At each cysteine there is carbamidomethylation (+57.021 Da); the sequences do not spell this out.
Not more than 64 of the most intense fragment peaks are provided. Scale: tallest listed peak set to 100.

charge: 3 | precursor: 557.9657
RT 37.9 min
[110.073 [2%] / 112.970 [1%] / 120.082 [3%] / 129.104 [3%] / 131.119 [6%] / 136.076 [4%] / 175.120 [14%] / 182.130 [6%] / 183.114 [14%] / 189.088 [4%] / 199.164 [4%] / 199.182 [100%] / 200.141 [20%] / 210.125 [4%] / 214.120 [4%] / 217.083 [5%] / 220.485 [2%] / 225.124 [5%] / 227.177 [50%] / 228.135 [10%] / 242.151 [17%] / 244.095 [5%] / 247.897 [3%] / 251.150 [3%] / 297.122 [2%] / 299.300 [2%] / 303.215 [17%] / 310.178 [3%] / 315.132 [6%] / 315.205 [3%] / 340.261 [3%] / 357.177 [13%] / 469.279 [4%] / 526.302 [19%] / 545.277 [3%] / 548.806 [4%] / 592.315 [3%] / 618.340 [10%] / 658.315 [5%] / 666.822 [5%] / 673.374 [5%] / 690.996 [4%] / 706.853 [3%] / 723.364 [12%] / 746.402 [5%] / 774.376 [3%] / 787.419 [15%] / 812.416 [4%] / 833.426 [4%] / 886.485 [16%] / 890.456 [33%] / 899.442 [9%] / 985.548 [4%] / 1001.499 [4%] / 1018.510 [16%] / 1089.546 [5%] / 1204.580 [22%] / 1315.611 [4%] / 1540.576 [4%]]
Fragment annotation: y1+ +R at 175.120 | y2+ +K at 303.215 | y4+ +WE at 618.340 | y5+ +Q at 746.402 | y6+ +S at 833.426 | y7+ +G at 890.456 | y8+ +Q at 1018.510 | y9+ +A at 1089.546 | y9++ at 545.277 | y10+ +D at 1204.580 | y11++ +Q at 666.822 | y12++ +I at 723.364 | b2+ +II at 227.177 | b3+ +I at 340.261 | y11-NH3+ at 1315.611 | y11-NH3++ at 658.315 | a2+ at 199.182 | internal IQ at 242.151 | internal QD at 244.095 | internal QDA at 315.132 | internal IQD at 357.177
Rank 1: IIIQDAQGSQWEKR
Estimated probability: 0.99
Mods: none | Calculated monoisotopic mass: 1670.8740 Da | Precursor error: +0.7 ppm | Bonds covered: 11 of 13 | Protein match: Interleukin-4 receptor subunit alpha (IL4R, P24394) | Protein positions: 277-290 | Organism: Homo sapiens | Precursor neutral mass: 1670.875 Da

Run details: Biological source: Homo sapiens. The spectra were recorded with HCD fragmentation.